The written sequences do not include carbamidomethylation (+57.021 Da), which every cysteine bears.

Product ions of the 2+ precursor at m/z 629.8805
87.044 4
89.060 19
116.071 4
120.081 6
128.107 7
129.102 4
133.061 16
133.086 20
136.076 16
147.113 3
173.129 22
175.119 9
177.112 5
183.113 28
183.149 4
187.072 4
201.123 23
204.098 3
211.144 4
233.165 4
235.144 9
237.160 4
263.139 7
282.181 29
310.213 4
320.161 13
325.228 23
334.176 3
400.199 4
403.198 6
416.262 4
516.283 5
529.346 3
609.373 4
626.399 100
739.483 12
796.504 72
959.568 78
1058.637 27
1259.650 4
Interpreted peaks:
m/z 175.119: y1 +R
m/z 416.262: y4 +VAA
m/z 529.346: y5 +I
m/z 626.399: y6 +P
m/z 739.483: y7 +L
m/z 796.504: y8 +G
m/z 959.568: y9 +Y
m/z 1058.637: y10 +V
m/z 201.123: b2 +VT
m/z 609.373: y6-NH3
m/z 183.113: b2-H2O
m/z 282.181: b3-H2O
m/z 173.129: a2
m/z 183.149: internal LP-CO
m/z 211.144: internal LP
m/z 235.144: internal VY-CO
m/z 263.139: internal VY
m/z 310.213: internal PIV
m/z 320.161: internal VYG
m/z 334.176: internal YGL
m/z 136.076: imm(Y)
Peptide candidates:
  VTVYGLPIVAAR | high, 99%
Mods: none; Formula: C59H99N15O15; Calculated monoisotopic mass: 1257.7445 Da; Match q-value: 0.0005; Neutral mass: 1257.746 Da; Order taken from the database: V1-T2, V9-A11

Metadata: enzyme=trypsin. MS used: Q Exactive. Where isotope peaks gave a fragment's charge, it was converted to its singly charged m/z.